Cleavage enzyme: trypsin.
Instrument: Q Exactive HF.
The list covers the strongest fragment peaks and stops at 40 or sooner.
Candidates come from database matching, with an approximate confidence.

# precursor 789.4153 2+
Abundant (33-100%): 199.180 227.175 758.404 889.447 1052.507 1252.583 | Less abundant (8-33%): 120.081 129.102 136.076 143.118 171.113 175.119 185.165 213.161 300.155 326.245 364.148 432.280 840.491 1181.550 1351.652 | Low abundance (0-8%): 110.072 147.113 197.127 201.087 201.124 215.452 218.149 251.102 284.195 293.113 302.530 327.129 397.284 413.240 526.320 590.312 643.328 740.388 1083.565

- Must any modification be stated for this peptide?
  Yes (oxidation on M7).

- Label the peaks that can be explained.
  y(1) +K 147.113; y(2) +A 218.149; y(4) +TL 432.280; y(7) +PND 758.404; y(9) +FM(ox) 1052.507; y(10) +E 1181.550; y(11) +A 1252.583; y(12) +V 1351.652; b(2) +LL 227.175; b(3) +V 326.245; b(4) +A 397.284; b(5) +E 526.320; y(1)-H2O 129.102; y(2)-NH3 201.124; y(7)-H2O 740.388; a(2) 199.180; internal-VA-CO 143.118; internal-VA 171.113; internal-LV-CO 185.165; internal-AE 201.087; internal-LV 213.161; internal-LVA 284.195; internal-VAE 300.155; internal-PND 327.129; internal-LVAE 413.240; Imm-F 120.081

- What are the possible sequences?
  1) LLVAEFM(ox)PNDTLAK (prob. 0.99)

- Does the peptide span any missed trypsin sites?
  None.

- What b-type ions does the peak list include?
  b2, b3, b4 and b5.